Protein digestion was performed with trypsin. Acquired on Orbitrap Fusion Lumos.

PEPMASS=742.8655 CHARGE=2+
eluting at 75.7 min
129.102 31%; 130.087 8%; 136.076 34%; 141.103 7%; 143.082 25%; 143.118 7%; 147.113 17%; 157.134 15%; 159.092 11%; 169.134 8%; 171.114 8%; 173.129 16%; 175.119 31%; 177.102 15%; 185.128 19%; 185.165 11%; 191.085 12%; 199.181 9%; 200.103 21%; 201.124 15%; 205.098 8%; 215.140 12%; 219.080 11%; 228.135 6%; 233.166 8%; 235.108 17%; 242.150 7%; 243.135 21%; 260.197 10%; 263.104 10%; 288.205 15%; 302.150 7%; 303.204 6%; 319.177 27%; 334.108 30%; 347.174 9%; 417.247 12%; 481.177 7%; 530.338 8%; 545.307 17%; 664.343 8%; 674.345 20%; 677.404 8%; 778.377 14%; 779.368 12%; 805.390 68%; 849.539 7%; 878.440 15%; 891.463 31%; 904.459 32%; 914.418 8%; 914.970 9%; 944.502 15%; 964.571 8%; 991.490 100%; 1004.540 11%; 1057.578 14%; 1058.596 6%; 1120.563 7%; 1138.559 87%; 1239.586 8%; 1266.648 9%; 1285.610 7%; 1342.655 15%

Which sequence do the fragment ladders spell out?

Converting the precursor at m/z 742.8655 (2+) to neutral mass gives 1483.716 Da.

y series, C-terminal end first, starting from the mass of water plus a proton (19.018):
y1 175.119: +156.101 = R
y2 288.205: +113.086 = L/I
y3 417.247: +129.042 = E
y4 545.307: +128.060 = Q
y5 674.345: +129.038 = E
y ion 991.490: +317.145 = a gap, left open
y ion 1138.559: +147.069 = F
y ion 1285.610: +147.051 = F
The gap from the last y ion to the whole peptide (MH+) is 199.11, which corresponds to a gap (could be A + K, or A + Q, in either order)

From the N-terminus, the b series, with one proton (1.007) as its origin:
b2 143.082: +142.075 = tentatively A + A
b3 200.103: +57.021 = G
b4 347.174: +147.071 = F
b ion 664.343: +317.169 = a gap, left open

Across the two ladders, b 664.343 to the complement of y 991.490: 170.10 = a gap (could be A + V, or G + L/I, in either order)
Across the two ladders, b 664.343 to the complement of y 674.345: 147.04 = M(+15.99)

That gives [gap 142.075]GFF[gap 170.10]M[Oxidation]EQELR; these steps do not settle the rest. L is written for L/I.

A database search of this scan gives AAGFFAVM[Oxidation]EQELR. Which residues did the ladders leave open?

142.075 Da is AA, whose residues add up to 142.074.
170.10 Da is AV, whose residues add up to 170.106.
The peptide's calculated mass is 1483.713 Da.

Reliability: very strong
Annotated peaks:
b2: 143.082
y1: 175.119
b3: 200.103
y2: 288.205
a4: 319.177
b4: 347.174
y3: 417.247
y4: 545.307
b7: 664.343
y5: 674.345
y8: 991.490
y9-H2O: 1120.563
y9: 1138.559
y10: 1285.610
y11: 1342.655